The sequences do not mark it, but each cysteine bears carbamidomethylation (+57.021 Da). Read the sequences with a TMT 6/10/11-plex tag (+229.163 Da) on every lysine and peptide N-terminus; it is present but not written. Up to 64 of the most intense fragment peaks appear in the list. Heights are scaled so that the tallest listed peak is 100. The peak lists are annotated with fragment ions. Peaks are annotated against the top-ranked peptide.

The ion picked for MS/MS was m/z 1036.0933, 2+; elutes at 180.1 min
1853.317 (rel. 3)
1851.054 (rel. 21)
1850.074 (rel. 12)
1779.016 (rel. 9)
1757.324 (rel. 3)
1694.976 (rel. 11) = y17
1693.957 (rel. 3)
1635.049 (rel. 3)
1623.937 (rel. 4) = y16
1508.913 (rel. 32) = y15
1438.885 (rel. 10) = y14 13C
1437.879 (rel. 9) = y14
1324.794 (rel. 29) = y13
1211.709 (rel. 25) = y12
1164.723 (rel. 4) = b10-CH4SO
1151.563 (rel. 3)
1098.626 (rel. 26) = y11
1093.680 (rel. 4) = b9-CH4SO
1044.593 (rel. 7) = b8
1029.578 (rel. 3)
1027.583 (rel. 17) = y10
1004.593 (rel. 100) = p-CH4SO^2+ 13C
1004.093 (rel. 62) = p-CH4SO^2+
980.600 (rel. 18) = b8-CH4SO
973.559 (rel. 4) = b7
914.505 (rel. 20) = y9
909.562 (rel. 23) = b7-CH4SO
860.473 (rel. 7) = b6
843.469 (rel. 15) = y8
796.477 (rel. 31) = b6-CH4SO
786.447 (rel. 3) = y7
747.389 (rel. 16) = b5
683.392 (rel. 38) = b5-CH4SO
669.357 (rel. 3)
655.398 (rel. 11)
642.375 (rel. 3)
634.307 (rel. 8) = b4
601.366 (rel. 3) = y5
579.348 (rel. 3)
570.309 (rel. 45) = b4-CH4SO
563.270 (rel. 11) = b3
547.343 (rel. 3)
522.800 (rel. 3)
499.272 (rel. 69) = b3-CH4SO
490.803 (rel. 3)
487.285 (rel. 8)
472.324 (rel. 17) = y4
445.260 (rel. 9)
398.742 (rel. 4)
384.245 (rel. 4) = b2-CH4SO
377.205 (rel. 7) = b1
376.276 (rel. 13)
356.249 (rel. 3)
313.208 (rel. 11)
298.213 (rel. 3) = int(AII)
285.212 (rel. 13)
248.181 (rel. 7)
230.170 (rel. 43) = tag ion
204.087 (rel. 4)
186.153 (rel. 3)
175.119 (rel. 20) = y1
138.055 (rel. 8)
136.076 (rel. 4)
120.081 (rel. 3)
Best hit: M(ox)ADAIILAIAGGQELLAR 0.99
Mods: oxidation on M1 | Monoisotopic mass: 2070.1710 Da | Explained intensity: 81% | Bond coverage: 14 of 17 | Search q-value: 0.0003 | Organism: Homo sapiens | Measured neutral mass: 2070.172 Da

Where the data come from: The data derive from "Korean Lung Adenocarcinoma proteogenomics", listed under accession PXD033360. Biological source: Homo sapiens. Conditions of this sample: material: lung tissue; clinical group: never-smoker lung adenocarcinoma without EGFR or ALK alteration; extract: tryptic peptides, high-pH reversed-phase fraction, global proteome; fraction: 15. The protease here was trypsin. Acquired on Q Exactive with HCD.